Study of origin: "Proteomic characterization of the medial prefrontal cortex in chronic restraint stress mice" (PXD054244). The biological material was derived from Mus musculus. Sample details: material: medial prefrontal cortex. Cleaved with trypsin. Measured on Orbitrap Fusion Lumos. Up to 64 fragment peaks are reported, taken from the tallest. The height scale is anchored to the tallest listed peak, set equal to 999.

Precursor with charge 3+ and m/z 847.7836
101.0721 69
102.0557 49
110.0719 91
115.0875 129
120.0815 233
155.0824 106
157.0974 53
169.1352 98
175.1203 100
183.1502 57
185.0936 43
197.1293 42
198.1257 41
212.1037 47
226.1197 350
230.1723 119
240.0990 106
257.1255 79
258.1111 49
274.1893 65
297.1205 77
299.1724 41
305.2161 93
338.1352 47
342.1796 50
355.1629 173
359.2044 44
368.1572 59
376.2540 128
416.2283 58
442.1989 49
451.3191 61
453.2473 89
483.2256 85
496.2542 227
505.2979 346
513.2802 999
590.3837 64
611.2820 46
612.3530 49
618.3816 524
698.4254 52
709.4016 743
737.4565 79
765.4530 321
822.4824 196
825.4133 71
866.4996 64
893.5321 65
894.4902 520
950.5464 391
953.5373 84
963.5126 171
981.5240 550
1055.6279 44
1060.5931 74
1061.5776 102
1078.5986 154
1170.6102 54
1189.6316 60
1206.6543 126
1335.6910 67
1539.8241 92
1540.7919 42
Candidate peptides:
1) [TMTpro]-AELFESPQEQQGALPVPGPSR [firm]
PTMs: a TMTpro tag on the N-terminus | Elemental formula: C106[13C]7H178N28[15N]2O36 | Calculated monoisotopic mass: 2540.3196 Da | Precursor error: +3.7 ppm | Explained intensity: 87% | Cleavages seen: 18 of 20 | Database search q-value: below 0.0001 | Protein match: DENN domain-containing protein 4B (Dennd4b, Q3U1Y4) | Organism: Mus musculus
Assignments: imm Q 101.0721 | imm E 102.0557 | imm F 120.0815 | int PG 155.0824 | int SP-CO 157.0974 | int PV-CO 169.1352 | y1 175.1203 | int SP 185.0936 | int PV 197.1293 | int PQ-CO 198.1257 | int PQ 226.1197 | int QE-H2O 240.0990 | int QQ 257.1255 | int QE 258.1111 | tag ion 305.2161 | y3-NH3 342.1796 | int PQE 355.1629 | y3 359.2044 | b1 376.2540 | y4 416.2283 | int ESPQ 442.1989 | int PQEQ 483.2256 | y5-NH3 496.2542 | b2 505.2979 | y5 513.2802 | a3 590.3837 | int PQEQQ 611.2820 | y6 612.3530 | b3 618.3816 | y7 709.4016 | a4 737.4565 | b4 765.4530 | y8 822.4824 | a5 866.4996 | y9 893.5321 | b5 894.4902 | y10 950.5464 | a6 953.5373 | b6-H2O 963.5126 | b6 981.5240 | y11-H2O 1060.5931 | y11-NH3 1061.5776 | y11 1078.5986 | y12-NH3 1189.6316 | b8 1206.6543 | b9 1335.6910